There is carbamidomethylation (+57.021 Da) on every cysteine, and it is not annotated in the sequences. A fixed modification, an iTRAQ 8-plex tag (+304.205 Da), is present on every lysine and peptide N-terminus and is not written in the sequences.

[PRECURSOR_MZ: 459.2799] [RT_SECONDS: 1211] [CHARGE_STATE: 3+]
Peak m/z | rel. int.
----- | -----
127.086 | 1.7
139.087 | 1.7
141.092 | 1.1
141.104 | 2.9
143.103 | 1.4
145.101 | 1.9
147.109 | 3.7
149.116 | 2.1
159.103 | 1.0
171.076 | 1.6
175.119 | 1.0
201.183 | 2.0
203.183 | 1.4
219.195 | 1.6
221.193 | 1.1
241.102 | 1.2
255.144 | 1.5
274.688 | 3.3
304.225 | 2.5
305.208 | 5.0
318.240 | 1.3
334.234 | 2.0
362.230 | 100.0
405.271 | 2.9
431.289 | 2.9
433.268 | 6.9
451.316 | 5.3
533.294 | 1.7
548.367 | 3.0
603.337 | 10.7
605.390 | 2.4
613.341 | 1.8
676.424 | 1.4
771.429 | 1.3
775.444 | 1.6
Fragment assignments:
mz,ion
451.316,y1 +K
548.367,y2 +P
274.688,y2++
605.390,y3 +G
676.424,y4 +A
362.230,b1 +G
433.268,b2 +A
603.337,b4 +P(+15.99)G
771.429,b6 +PA
334.234,a1
405.271,a2
171.076,P(+15.99)G internal
305.208,intact tag
Candidate: GAP(+15.99)GPAGPK - 40%; or something unlisted - 60%
Observed mass: 1374.818 Da

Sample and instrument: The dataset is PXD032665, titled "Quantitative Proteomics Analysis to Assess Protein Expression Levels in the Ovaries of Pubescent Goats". Taxon: Capra hircus. Enzyme: trypsin. Instrument = Q Exactive HF.